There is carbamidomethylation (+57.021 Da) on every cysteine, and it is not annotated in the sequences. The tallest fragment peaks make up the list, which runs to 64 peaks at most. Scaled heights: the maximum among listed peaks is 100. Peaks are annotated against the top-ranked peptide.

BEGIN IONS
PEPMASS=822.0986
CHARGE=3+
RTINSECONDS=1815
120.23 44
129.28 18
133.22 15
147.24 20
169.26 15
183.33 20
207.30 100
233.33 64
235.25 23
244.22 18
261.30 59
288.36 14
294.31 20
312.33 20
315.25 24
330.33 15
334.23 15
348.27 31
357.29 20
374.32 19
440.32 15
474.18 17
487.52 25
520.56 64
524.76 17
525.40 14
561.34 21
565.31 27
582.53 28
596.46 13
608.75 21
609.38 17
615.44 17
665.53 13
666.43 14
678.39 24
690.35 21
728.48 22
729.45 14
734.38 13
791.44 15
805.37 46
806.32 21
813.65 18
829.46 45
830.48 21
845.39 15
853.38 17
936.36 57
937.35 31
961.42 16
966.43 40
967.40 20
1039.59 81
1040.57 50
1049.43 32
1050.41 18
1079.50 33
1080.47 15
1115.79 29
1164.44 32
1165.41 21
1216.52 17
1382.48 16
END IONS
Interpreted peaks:
| m/z | ion |
|---|---|
| 147.24 | y1 |
| 261.30 | y2 |
| 374.32 | y3 |
| 487.52 | y4 |
| 615.44 | y5 |
| 728.48 | y6 |
| 829.46 | y7 |
| 1039.59 | y9 |
| 520.56 | y9++ |
| 1115.79 | y19++ |
| 235.25 | b2 |
| 966.43 | b8 |
| 1079.50 | b9 |
| 357.29 | y3-NH3 |
| 207.30 | a2 |
| 244.22 | y4++ or y2-NH3 |
| 120.23 | imm F |
| 830.48 | y7 13C |
| 967.40 | b8 13C |
| 1040.57 | y9 13C |
| 1080.47 | b9 13C |
Proposed peptide: SFPVDKYEIEGCPLTLQILNK - firm, 99%
Mods: only the fixed ones; Precursor mass error: +0.8 ppm; Intensity explained: 45%; Protein match: Integrator complex subunit 6 (IntS6, Q9W485); Organism: Drosophila melanogaster; Precursor neutral mass: 2463.274 Da

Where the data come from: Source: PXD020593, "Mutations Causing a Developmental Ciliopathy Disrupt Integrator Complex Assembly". Organisms in this study: Drosophila melanogaster and Homo sapiens. The sample: strain: S2. For digestion, trypsin was used. Instrument = Orbitrap Fusion. Fragment tolerance: 0.5 m/z.